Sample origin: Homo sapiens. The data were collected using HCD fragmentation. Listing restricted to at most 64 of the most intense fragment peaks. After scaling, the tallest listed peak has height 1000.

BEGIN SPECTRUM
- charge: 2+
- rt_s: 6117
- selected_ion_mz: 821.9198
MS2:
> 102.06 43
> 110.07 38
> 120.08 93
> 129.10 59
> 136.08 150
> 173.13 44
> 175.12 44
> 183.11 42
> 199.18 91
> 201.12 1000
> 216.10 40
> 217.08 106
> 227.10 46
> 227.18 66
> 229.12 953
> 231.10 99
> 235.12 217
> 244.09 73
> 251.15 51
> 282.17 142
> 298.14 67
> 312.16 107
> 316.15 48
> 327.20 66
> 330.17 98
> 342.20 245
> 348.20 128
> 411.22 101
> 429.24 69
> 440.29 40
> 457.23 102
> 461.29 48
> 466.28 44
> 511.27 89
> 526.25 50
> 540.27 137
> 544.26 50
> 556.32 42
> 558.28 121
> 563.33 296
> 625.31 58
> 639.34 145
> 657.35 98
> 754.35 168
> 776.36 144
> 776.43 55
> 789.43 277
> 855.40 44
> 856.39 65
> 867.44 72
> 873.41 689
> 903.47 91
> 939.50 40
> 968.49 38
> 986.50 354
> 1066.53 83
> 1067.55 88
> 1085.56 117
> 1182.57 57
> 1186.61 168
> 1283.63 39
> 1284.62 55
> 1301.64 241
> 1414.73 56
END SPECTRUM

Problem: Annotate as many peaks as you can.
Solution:
776.36: y6
873.41: y7
986.50: y8
1085.56: y9
1186.61: y10
1301.64: y11
1414.73: y12
229.12: b2
342.20: b3
457.23: b4
558.28: b5
657.35: b6
102.06: y1-H2O
231.10: y2-H2O
855.40: y7-H2O
856.39: y7-NH3
968.49: y8-H2O
1067.55: y9-H2O
1283.63: y11-H2O
540.27: b5-H2O
639.34: b6-H2O
201.12: a2
429.24: a4
199.18: internal LL-CO
216.10: internal NE-CO
217.08: internal DT
227.18: internal LL
235.12: internal PH
244.09: internal NE
251.15: internal HL
298.14: internal DTV-H2O
312.16: internal LDT-H2O
316.15: internal DTV
330.17: internal LDT
348.20: internal LPH
461.29: internal LPHL
511.27: internal PHLY
625.31: internal PHLYN
754.35: internal PHLYNE
110.07: immonium H
136.08: immonium Y
1284.62: y11-H2O 13C

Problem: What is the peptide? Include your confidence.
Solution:
1) DLLDTVLPHLYNET (very high, 99%)

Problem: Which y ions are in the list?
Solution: y6, y7, y8, y9, y10, y11 and y12.

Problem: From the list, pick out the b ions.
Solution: b2, b3, b4, b5 and b6.